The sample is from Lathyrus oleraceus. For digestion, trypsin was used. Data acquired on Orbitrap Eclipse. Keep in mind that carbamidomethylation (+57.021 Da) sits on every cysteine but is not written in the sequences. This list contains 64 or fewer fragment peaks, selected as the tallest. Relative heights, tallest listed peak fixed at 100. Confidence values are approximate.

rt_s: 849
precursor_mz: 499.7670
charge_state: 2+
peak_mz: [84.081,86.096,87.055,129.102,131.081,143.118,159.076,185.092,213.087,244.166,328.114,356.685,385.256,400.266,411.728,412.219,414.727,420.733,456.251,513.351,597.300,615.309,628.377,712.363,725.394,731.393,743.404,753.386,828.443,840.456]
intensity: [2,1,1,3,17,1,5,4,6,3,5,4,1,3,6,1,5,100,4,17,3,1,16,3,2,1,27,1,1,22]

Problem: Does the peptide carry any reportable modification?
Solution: The answer is no.

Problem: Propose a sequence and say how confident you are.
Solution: SAPDDIRPK
How sure: secure

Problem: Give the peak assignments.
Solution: 84.081 imm(K-NH3), 86.096 imm(L/I), 129.102 y1-H2O, 131.081 a2, 159.076 b2, 185.092 internal PD-CO, 213.087 internal PD, 244.166 y2, 328.114 internal PDD, 400.266 y3, 411.728 y7-H2O^2, 412.219 y7-NH3^2, 420.733 y7^2, 456.251 y8^2, 513.351 y4, 597.300 internal PDDIR, 628.377 y5, 725.394 y6-H2O, 743.404 y6, 840.456 y7

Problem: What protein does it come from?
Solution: Epimerase protein SDR39U1 chloroplastic (KIW84_074170, A0A9D4ZWI0, Pisum sativum), residues 151 to 159.

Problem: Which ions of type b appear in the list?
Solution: b2.

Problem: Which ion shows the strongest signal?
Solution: For m/z 420.733, the assignment is y7^2: the last 7 residues (PDDIRPK), charge 2+.

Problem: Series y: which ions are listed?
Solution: y2, y3, y4, y5, y6, y7 and y8.